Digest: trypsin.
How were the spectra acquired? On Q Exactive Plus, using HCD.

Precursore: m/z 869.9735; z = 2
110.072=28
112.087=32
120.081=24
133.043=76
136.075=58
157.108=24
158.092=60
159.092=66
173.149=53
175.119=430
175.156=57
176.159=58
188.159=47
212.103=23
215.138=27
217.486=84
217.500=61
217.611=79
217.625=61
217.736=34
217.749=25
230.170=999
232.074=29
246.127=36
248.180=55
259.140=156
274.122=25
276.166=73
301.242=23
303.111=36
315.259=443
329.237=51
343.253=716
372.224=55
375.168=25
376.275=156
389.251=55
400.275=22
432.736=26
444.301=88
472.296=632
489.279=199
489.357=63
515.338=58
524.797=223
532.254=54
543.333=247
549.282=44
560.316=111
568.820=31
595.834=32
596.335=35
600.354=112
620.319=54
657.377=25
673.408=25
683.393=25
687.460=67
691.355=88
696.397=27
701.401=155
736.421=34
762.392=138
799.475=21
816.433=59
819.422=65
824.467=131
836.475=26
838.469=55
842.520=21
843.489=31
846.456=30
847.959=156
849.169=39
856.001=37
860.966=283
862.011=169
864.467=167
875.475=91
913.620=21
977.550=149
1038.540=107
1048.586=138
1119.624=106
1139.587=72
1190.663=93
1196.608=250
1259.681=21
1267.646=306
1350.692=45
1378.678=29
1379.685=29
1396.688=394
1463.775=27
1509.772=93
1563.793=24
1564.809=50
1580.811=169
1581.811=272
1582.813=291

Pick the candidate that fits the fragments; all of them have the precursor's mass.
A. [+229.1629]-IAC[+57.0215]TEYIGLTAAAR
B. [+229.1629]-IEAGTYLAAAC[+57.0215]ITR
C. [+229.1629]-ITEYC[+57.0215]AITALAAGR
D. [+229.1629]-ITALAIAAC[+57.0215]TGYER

B, which is [+229.1629]-IEAGTYLAAAC[+57.0215]ITR.

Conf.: 99%
Fragment ions: Imm-R-NH3 at 112.087, Imm-C(cam) at 133.043, Imm-Y at 136.075, y1-H2O at 157.108, y1-NH3 at 158.092, y1 at 175.119, int IT at 215.138, tag ion at 230.170, int AC[+57.0215] at 232.074, int C[+57.0215]I-CO at 246.127, y2-NH3 at 259.140, int C[+57.0215]I at 274.122, y2 at 276.166, int AAC[+57.0215] at 303.111, a1 at 315.259, b1 at 343.253, y3-NH3 at 372.224, int C[+57.0215]IT at 375.168, y3 at 389.251, a2 at 444.301, b2 at 472.296, a3 at 515.338, y4-NH3 at 532.254, b3 at 543.333, y4 at 549.282, b4 at 600.354, y5 at 620.319, a5 at 673.408, b5-H2O at 683.393, y6 at 691.355, b5 at 701.401, y7 at 762.392, a6 at 836.475, b6-H2O at 846.456, parent-H2O 2+ at 860.966, b6 at 864.467, y8 at 875.475, b7 at 977.550, y9 at 1038.540, b8 at 1048.586, b9 at 1119.624, y10 at 1139.587, b10 at 1190.663, y11 at 1196.608, y12 at 1267.646, b11 at 1350.692, y13-H2O at 1378.678, y13-H2O M+1 at 1379.685, y13 at 1396.688, b12 at 1463.775, b13 at 1564.809